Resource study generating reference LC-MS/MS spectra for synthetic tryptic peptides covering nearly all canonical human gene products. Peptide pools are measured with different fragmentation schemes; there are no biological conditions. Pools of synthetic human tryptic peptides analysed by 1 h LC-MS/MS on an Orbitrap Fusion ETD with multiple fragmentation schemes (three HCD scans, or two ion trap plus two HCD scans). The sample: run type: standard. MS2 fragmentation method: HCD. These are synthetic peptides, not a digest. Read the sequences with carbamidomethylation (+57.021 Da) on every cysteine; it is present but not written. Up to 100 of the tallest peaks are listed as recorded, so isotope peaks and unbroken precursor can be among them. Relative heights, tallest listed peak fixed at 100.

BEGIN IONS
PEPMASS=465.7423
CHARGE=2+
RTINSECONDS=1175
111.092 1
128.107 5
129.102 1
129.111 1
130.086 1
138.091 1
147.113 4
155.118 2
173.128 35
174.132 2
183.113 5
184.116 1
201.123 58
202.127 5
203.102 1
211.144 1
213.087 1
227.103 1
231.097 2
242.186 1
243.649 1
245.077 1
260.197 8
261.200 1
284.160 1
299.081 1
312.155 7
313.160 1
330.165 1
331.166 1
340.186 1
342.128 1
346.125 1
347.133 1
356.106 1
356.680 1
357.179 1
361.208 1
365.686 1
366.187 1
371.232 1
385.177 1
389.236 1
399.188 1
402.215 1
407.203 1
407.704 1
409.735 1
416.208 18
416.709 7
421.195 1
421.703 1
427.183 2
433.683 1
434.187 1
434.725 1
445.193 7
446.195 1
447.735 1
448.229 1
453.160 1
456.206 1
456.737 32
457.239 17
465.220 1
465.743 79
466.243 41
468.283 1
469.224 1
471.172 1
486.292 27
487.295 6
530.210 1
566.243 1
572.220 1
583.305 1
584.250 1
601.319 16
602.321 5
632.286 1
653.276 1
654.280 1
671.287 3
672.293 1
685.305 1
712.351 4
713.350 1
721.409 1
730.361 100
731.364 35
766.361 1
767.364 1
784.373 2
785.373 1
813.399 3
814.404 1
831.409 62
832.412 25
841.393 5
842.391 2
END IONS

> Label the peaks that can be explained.
129.102 = y1-18, 130.086 = y1-17, 147.113 = y1, 173.128 = a2, 174.132 = a2+i, 183.113 = b2-18, 184.116 = b2-18+i, 201.123 = b2, 202.127 = b2+i, 203.102 = internal-TE-28, 213.087 = internal-DP, 227.103 = internal-PE, 231.097 = internal-TE, 242.186 = y2-18, 243.649 = y4^2, 245.077 = internal-ED, 260.197 = y2, 261.200 = y2+i, 312.155 = b3-18, 313.160 = b3-18+i, 330.165 = b3, 331.166 = b3+i, 340.186 = internal-PEL, 342.128 = internal-EDP, 346.125 = internal-TED, 356.680 = y6-18^2, 357.179 = y6-18^2+i, 365.686 = y6^2, 366.187 = y6^2+i, 371.232 = y3-18, 389.236 = y3, 407.203 = y7-18^2, 407.704 = y7-18^2+i, 416.208 = y7^2, 416.709 = y7^2+i, 427.183 = b4-18, 445.193 = b4, 446.195 = b4+i, 456.737 = parent-18^2, 457.239 = parent-18^2+i, 465.743 = parent^2, 466.243 = parent^2+i, 468.283 = y4-18, 471.172 = internal-EDPE, 486.292 = y4, 487.295 = y4+i, 583.305 = y5-18, 601.319 = y5, 602.321 = y5+i, 653.276 = b6-18, 654.280 = b6-18+i, 671.287 = b6, 672.293 = b6+i, 712.351 = y6-18, 713.350 = y6-18+i, 730.361 = y6, 731.364 = y6+i, 766.361 = b7-18, 767.364 = b7-18+i, 784.373 = b7, 785.373 = b7+i, 813.399 = y7-18, 814.404 = y7-18+i, 831.409 = y7, 832.412 = y7+i

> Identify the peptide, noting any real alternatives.
VTEDPELK
Certainty: firm, 99%

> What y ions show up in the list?
y1, y2, y3, y4, y5, y6 and y7.

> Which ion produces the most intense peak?
The ion y6 accounts for m/z 730.361: the last 6 residues (EDPELK), charge 1+.

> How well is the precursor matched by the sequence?
Theoretical m/z 465.7426; mass error -0.6 ppm.

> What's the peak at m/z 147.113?
The annotation at m/z 147.113 is y1, which stands for the last residue (K), charge 1+.